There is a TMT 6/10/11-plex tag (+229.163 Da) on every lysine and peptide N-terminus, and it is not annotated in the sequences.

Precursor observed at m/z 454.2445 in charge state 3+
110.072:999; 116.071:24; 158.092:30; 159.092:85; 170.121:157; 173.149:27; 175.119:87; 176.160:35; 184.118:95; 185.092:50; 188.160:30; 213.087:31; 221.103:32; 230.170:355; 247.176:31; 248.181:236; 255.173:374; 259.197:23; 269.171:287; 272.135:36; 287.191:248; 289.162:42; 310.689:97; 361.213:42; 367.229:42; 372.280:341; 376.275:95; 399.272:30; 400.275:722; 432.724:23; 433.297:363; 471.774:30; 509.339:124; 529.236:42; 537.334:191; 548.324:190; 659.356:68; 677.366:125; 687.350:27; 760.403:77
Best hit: GLHM(ox)EDGK (prob. 99%)
Mods: oxidation on M4
Chemical formula: C52[13C]8H99N13[15N]2O18S
Theoretical neutral mass: 1359.7222 Da
Mass error: -7.7 ppm
Bond coverage: 7 of 7
Protein's organism: Equus caballus
Peak annotations: 376.275 (y1) | 433.297 (y2) | 548.324 (y3) | 677.366 (y4) | 287.191 (b1) | 400.275 (b2) | 537.334 (b3) | 269.171 (b3^2+) | 659.356 (y4-H2O) | 760.403 (y5-CH4SO) | 259.197 (a1) | 372.280 (a2) | 509.339 (a3) | 110.072 (immonium H) | 230.170 (cleaved tag)

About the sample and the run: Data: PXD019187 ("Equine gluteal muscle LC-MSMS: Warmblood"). In terms of species, the sample is from Equus caballus. Experimental condition: strain: Warmblood; material: gluteus medius muscle; mixed groups: myofibrillar myopathy and control horses in one TMT10 set; extract: RIPA buffer protein extract, tryptic peptides. Proteins were subjected to digestion with trypsin. Acquisition was done on Q Exactive HF.